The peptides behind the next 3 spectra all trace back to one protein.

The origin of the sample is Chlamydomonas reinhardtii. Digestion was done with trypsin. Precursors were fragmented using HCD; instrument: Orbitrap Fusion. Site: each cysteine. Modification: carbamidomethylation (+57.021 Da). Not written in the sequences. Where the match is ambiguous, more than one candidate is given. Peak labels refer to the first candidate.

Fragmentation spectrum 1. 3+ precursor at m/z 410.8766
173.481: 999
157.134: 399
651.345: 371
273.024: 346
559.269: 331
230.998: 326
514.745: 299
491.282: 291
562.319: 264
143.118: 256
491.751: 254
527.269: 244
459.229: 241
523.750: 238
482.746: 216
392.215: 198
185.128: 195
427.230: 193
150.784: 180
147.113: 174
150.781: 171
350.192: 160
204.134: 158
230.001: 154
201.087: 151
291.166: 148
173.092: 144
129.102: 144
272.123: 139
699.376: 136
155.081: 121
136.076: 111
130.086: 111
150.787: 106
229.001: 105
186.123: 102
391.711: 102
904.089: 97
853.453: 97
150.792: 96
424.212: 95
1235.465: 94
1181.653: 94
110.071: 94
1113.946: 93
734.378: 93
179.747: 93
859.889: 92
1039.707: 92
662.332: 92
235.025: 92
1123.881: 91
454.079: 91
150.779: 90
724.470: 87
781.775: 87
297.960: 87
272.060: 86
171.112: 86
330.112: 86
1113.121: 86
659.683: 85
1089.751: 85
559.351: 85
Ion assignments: 147.113: y1; 204.134: y2; 291.166: y3; 392.215: y4; 491.282: y5; 562.319: y6; 699.376: y7; 350.192: y7 2+; 459.229: y9 2+; 523.750: y10 2+; 559.269: y11 2+; 185.128: b2; 129.102: y1-H2O; 130.086: y1-NH3; 186.123: y2-H2O; 853.453: y9-CH4SO; 427.230: y9-CH4SO 2+; 491.751: y10-CH4SO 2+; 514.745: y10-H2O 2+; 527.269: y11-CH4SO 2+; 157.134: a2; 272.123: internal AEA; 110.071: imm H
Assignment: LAEAM[Oxidation]HAVTSGK, firm, 99%

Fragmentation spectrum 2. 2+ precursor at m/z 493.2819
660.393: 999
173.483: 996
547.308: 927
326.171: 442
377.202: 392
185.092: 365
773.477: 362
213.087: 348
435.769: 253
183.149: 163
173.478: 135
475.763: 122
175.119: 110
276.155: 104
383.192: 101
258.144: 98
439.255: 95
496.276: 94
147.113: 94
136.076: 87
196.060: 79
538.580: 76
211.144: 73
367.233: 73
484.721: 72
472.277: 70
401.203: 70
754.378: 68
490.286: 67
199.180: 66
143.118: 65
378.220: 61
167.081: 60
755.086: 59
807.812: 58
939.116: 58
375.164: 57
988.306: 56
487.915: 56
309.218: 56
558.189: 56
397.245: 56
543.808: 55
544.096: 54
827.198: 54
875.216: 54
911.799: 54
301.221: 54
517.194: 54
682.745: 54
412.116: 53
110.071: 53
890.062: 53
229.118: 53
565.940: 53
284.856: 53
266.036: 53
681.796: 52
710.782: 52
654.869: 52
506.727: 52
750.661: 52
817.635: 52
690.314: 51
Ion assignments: 147.113: y1; 276.155: y2; 377.202: y3; 490.286: y4; 547.308: y5; 660.393: y6; 773.477: y7; 435.769: y8 2+; 213.087: b2; 326.171: b3; 439.255: b4; 496.276: b5; 258.144: y2-H2O; 472.277: y4-H2O; 185.092: a2; 183.149: internal PI-CO; 211.144: internal PI; 401.203: internal GITE
Assignment: DPILGITEK, firm, 99%

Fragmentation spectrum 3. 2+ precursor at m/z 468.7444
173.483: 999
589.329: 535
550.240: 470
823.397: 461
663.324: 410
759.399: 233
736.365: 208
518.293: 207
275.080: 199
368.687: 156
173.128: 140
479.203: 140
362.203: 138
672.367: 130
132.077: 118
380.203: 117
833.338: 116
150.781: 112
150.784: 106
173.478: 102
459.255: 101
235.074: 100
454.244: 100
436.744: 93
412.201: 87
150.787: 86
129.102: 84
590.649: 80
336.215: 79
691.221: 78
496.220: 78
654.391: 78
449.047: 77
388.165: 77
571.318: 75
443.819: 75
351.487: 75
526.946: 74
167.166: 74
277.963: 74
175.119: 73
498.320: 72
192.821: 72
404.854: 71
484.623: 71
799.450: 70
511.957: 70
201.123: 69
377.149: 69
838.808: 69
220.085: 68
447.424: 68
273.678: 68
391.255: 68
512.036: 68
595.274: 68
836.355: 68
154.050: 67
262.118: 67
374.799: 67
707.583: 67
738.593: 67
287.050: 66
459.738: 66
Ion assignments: 362.203: y3; 518.293: y5; 589.329: y6; 736.365: y7; 368.687: y7 2+; 823.397: y8; 412.201: y8 2+; 201.123: b2; 129.102: y1-H2O; 571.318: y6-H2O; 672.367: y7-CH4SO; 759.399: y8-CH4SO; 380.203: y8-CH4SO 2+; 173.128: a2; 436.744: precursor-CH4SO 2+; 459.738: precursor-H2O 2+
Assignment: ISM[Oxidation]AGVNTK, firm, 99%
Likely interfering peptide: NCLASCGR (2+, m/z 469.20): 175.119: y1; 275.080: b2; 388.165: b3; 479.203: y4; 550.240: y5; 663.324: y6

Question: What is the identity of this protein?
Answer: Aspartate aminotransferase (CHLRE_06g257950v5, A0A2K3DMH6).

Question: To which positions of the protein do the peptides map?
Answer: DPILGITEK (48-56), ISMAGVNTK (412-420), LAEAMHAVTSGK (425-436).

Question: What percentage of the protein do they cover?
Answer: Coverage: 30 of 437 residues, 7%.